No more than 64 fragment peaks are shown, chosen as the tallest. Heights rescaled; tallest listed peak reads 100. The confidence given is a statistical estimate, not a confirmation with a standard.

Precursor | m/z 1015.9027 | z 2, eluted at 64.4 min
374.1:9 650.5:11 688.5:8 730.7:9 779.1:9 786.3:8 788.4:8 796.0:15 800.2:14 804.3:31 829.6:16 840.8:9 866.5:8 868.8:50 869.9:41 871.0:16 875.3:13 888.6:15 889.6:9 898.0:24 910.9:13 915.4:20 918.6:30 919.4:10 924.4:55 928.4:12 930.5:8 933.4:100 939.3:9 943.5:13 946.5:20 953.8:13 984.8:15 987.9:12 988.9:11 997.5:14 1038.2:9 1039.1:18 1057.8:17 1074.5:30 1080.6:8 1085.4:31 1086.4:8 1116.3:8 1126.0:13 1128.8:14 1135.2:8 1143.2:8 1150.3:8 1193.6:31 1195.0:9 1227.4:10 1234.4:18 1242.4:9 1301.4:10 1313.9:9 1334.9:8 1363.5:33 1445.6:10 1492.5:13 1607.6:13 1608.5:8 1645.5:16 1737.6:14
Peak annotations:
* 933.4 = b17²⁺
* 868.8 = b16²⁺
* 1363.5 = b13
* 1085.4 = y8
* 804.3 = b8
* 1074.5 = b11
* 946.5 = b10
* 1234.4 = b12
* 1645.5 = y13
* 1607.6 = b15
* 875.3 = b9
* 1492.5 = b14
* 928.4 = b10-H2O
* 1227.4 = y10
* 939.3 = y7-H2O
* 786.3 = b8-H2O
* 1608.5 = b15+i
* 1086.4 = y8+i
What it could be:
1. GAGSIEEC(cam)AAKC(cam)EEDEEF [high, 99%]
Mods: carbamidomethylation on C8 and carbamidomethylation on C12 | Chemical formula: C81H123N21O36S2 | Monoisotopic mass: 2029.7881 Da | Precursor error: +1.4 ppm | Share of listed intensity explained: 39% | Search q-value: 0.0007 | Species: Homo sapiens | Observed mass: 2029.791 Da

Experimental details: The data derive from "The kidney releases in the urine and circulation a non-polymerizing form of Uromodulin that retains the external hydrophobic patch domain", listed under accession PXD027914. Derived from Homo sapiens. Conditions of this sample: method: Orbitrap Fusion Lumos, chymotrypsin digest, CID. The protease here was chymotrypsin. Spectra were acquired by CID fragmentation. Fragments were measured at unit resolution, so match them within 0.5 m/z.